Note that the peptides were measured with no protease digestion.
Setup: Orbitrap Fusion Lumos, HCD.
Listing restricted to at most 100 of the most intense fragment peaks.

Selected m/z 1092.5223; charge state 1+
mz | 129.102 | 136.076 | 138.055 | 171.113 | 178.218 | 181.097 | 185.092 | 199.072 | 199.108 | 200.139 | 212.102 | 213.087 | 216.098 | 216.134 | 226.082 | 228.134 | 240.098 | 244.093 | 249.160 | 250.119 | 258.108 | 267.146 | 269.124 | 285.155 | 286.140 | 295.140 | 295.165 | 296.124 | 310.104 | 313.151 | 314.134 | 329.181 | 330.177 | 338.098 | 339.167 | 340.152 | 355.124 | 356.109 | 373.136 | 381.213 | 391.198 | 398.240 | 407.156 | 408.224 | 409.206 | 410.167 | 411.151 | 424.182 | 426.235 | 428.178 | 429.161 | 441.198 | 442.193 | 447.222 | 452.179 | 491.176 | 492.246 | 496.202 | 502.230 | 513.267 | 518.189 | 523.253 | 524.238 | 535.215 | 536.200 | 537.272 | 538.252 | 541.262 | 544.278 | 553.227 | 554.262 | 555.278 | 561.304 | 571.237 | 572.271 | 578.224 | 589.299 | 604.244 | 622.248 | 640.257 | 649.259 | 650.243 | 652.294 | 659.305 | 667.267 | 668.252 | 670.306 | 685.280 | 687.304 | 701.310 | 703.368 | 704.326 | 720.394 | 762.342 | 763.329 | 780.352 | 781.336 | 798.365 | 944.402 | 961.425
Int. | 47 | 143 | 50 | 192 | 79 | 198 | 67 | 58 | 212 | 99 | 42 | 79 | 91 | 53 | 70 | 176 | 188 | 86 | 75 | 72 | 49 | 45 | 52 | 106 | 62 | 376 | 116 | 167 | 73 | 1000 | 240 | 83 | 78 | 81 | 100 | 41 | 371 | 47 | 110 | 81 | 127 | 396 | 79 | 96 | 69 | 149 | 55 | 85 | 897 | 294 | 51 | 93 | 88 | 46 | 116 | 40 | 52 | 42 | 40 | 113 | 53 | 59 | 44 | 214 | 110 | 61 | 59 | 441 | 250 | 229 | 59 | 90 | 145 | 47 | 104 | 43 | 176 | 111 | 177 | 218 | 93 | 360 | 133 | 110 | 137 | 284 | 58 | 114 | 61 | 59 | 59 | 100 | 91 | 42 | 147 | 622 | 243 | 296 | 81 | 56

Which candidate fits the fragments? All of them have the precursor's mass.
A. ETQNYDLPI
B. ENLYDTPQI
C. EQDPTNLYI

EQDPTNLYI, option C. The b and y ion matches total 1 for A, 2 for B and 8 for C.

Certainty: almost certain, 99%
Fragment assignments:
136.08,immonium Y
258.11,b2
295.17,y2
373.14,b3
452.18,b4-H2O
553.23,b5-H2O
571.24,b5
667.27,b6-H2O
668.25,b6-NH3
685.28,b6
703.37,y6-NH3
720.39,y6
780.35,b7-H2O
781.34,b7-NH3
798.37,b7
944.40,b8-NH3
961.43,b8